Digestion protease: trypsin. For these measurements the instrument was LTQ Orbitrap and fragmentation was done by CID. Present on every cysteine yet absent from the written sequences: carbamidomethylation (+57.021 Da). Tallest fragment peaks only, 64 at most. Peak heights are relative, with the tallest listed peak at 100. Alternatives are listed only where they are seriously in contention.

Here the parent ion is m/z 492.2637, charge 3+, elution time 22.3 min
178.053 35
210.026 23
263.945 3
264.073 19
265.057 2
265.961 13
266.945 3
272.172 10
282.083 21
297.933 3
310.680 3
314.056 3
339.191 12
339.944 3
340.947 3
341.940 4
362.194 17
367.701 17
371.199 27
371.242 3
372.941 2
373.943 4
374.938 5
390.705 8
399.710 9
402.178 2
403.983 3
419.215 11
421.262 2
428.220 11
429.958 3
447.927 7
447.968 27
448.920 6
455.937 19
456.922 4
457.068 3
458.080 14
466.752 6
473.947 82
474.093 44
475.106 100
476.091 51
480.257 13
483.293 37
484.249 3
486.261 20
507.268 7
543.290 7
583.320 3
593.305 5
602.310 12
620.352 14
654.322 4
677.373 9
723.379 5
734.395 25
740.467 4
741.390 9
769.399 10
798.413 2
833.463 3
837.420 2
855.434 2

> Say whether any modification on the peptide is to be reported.
Yes, deamidation on N11.

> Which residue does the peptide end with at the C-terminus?
That is arginine (R).

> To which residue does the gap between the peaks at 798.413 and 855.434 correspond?
They sit 57.021 apart, and that matches glycine (G) (residue mass 57.021).

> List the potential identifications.
HVNVGLGGPTN(+0.98)GVPR
Assignment confidence: 0.95

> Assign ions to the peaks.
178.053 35 n/a
210.026 23 n/a
263.945 3 n/a
264.073 19 n/a
265.057 2 n/a
265.961 13 n/a
266.945 3 n/a
272.172 10 y2
282.083 21 n/a
297.933 3 n/a
310.680 3 b6^2
314.056 3 n/a
339.191 12 b7^2
339.944 3 n/a
340.947 3 n/a
341.940 4 n/a
362.194 17 y7-H2O^2
367.701 17 b8^2
371.199 27 y7^2
371.242 3 y3
372.941 2 n/a
373.943 4 n/a
374.938 5 n/a
390.705 8 y8-H2O^2
399.710 9 y8^2
402.178 2 n/a
403.983 3 n/a
419.215 11 y9-H2O^2
421.262 2 n/a
428.220 11 y9^2
429.958 3 n/a
447.927 7 n/a
447.968 27 n/a
448.920 6 n/a
455.937 19 n/a
456.922 4 n/a
457.068 3 n/a
458.080 14 n/a
466.752 6 b10^2
473.947 82 n/a
474.093 44 n/a
475.106 100 n/a
476.091 51 n/a
480.257 13 n/a
483.293 37 n/a
484.249 3 n/a
486.261 20 p-H2O^3
507.268 7 b5
543.290 7 y5
583.320 3 n/a
593.305 5 b13-H2O^2
602.310 12 b13^2
620.352 14 b6
654.322 4 n/a
677.373 9 b7
723.379 5 y7-H2O
734.395 25 b8
740.467 4 n/a
741.390 9 y7
769.399 10 n/a
798.413 2 y8
833.463 3 n/a
837.420 2 y9-H2O
855.434 2 y9